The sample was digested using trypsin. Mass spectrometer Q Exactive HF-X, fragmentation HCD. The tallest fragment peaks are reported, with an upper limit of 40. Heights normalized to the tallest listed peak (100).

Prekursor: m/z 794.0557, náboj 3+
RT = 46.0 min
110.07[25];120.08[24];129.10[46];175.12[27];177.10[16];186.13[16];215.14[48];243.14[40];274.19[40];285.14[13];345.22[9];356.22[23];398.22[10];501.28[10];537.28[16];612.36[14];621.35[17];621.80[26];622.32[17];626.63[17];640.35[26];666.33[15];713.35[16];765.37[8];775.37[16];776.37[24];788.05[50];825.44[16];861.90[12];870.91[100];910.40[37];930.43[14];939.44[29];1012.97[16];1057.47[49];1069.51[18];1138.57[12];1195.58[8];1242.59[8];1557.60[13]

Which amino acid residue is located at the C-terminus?
Arginine, written R.

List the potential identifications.
EILFHPNATDGKFDEETFNR, 99%

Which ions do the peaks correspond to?
y1 175.12 | y4 537.28 | y5 666.33 | y7 910.40 | y8 1057.47 | y10 1242.59 | y10 2+ 621.80 | y15 2+ 870.91 | y16 2+ 939.44 | y17 2+ 1012.97 | y18 2+ 1069.51 | y18 3+ 713.35 | b2 243.14 | b3 356.22 | b5 640.35 | b10 1138.57 | b11 1195.58 | y15-H2O 2+ 861.90 | y16-H2O 2+ 930.43 | a2 215.14 | a5 612.36 | p-H2O 3+ 788.05 | int. GK 186.13 | int. FH 285.14 | int. LFH 398.22 | immonium H 110.07 | immonium F 120.08